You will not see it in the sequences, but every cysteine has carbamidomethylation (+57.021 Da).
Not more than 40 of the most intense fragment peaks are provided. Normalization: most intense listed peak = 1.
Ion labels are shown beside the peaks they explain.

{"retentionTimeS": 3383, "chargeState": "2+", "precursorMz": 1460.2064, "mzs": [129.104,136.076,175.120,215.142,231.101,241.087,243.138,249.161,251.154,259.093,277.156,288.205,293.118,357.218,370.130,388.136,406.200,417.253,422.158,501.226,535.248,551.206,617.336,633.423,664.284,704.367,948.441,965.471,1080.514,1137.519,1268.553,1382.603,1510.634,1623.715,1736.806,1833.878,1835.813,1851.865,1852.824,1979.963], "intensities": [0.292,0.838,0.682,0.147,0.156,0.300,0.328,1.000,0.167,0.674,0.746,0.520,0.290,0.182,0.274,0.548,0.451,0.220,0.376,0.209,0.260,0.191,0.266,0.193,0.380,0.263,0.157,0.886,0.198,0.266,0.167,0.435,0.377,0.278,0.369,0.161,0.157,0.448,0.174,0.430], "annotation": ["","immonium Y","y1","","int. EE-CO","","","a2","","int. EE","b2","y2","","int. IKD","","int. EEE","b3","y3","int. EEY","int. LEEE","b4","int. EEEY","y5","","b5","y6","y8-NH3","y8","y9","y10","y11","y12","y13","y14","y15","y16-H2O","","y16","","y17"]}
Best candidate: YLEEEYIKDLLQNMGDNFSAEEIR (firm, 99%)
Mods: none | Elemental formula: C128H195N31O45S | Error: +11.6 ppm | Explained intensity: 84% | Bonds covered: 19 of 23 | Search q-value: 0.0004

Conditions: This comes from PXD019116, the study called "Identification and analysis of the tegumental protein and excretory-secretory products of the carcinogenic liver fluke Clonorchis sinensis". Organisms in this study: Rattus norvegicus and Clonorchis sinensis. Conditions of this sample: time: adult stage. Proteins were subjected to digestion with trypsin. MS used: LTQ Orbitrap Elite.